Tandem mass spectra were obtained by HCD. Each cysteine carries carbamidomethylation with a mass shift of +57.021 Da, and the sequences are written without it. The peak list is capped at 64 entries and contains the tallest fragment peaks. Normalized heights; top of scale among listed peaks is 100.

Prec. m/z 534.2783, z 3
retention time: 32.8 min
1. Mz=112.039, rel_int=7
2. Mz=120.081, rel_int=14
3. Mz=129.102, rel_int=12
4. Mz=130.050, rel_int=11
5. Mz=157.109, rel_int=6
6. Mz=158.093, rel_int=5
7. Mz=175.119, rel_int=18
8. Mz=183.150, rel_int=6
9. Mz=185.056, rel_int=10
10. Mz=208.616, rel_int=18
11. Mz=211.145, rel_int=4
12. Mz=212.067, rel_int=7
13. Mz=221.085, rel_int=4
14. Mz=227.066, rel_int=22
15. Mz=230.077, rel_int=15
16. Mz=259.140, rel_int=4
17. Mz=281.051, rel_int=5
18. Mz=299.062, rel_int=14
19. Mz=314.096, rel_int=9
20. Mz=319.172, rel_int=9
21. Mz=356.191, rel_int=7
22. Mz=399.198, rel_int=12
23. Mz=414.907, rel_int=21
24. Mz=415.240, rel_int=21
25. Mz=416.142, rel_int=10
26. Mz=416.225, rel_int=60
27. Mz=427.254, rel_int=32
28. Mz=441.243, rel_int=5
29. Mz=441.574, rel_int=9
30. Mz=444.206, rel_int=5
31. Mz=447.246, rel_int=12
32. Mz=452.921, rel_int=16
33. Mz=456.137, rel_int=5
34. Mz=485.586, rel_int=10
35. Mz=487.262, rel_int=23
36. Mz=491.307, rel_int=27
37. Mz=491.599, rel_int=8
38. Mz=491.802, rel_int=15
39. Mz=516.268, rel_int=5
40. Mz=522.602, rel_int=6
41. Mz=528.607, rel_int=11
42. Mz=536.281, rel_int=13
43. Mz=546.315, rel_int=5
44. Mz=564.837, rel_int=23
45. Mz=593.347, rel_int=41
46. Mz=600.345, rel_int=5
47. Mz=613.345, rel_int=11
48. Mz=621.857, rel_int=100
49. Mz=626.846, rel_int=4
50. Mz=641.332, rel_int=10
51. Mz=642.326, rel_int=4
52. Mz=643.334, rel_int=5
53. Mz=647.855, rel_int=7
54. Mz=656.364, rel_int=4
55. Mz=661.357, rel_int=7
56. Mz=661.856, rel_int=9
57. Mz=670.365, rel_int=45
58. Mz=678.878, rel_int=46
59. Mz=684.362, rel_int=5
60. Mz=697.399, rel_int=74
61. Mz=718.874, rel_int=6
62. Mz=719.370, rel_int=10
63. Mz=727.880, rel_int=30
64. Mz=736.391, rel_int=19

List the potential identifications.
[+42.0106]-SDNGGFKRPLAPSGR
Reliability: 99%
Other possibilities: -

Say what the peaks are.
120.081 immonium F, 130.050 b1, 157.109 y1-H2O, 158.093 y1-NH3, 175.119 y1, 183.150 internal PL-CO, 208.616 y4++, 211.145 internal PL, 227.066 b2-H2O, 230.077 internal DN, 319.172 y3, 399.198 y4-NH3, 414.907 y12+++, 415.240 y12+++ M+1, 416.142 b4, 416.225 y4, 427.254 y8++, 444.206 b8-NH3++, 452.921 y13+++, 456.137 b5-NH3, 487.262 y5, 528.607 precursor-NH3+++, 564.837 y10++, 593.347 y11++, 600.345 y6, 613.345 y12-NH3++, 621.857 y12++, 670.365 y13-NH3++, 678.878 y13++, 697.399 y7, 727.880 y14-NH3++, 736.391 y14++